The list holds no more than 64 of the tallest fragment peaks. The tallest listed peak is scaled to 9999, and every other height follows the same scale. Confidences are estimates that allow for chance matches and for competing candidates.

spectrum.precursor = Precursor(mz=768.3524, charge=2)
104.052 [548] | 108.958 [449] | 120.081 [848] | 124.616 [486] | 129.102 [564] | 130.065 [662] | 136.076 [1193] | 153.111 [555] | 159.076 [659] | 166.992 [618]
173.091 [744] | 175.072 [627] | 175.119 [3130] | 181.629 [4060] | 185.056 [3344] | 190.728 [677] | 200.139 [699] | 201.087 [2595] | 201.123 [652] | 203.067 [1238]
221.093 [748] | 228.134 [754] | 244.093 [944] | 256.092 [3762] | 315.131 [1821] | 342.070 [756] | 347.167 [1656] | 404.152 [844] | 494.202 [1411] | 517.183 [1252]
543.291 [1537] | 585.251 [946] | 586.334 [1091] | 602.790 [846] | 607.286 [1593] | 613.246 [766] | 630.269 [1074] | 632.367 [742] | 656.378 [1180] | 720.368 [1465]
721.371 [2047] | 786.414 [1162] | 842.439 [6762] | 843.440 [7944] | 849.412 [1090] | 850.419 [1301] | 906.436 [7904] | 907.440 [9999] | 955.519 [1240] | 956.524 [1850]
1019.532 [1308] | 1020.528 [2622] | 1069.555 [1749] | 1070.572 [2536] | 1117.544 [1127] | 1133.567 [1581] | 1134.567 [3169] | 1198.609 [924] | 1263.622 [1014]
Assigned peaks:
y1 175.119
y3 347.167
y4 494.202
y5 607.286
y6 720.368
y7 849.412
y8 906.436
y9 1019.532
y10 1133.567
b2 203.067
b5 517.183
b6 630.269
y5-64 543.291
y8-64 842.439
y9-64 955.519
y10-64 1069.555
y11-64 1198.609
b2-18 185.056
b3-18 256.092
b6-17 613.246
a2 175.072
internal AEN 315.131
imm. M 104.052
Candidate: DSAENLGELLM[Oxidation]GDR [0.99]
Chemical formula: C61H102N18O26S | Precursor error: -2.0 ppm | Share of listed intensity explained: 45% | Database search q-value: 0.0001 | Neutral mass: 1534.690 Da | Stretches of unproven order: D1-S2, A3-E4, G12-D13

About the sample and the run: Sample origin: Arabidopsis thaliana. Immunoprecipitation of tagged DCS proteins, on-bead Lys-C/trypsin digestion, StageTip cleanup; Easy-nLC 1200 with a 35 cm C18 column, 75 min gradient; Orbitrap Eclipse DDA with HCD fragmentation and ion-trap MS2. Conditions of this sample: genotype: DCS1 overexpression (YFP tag); treatment: immunoprecipitation bait DCS1 (YFP tag). Protease: trypsin. Note that fragmentation was by HCD.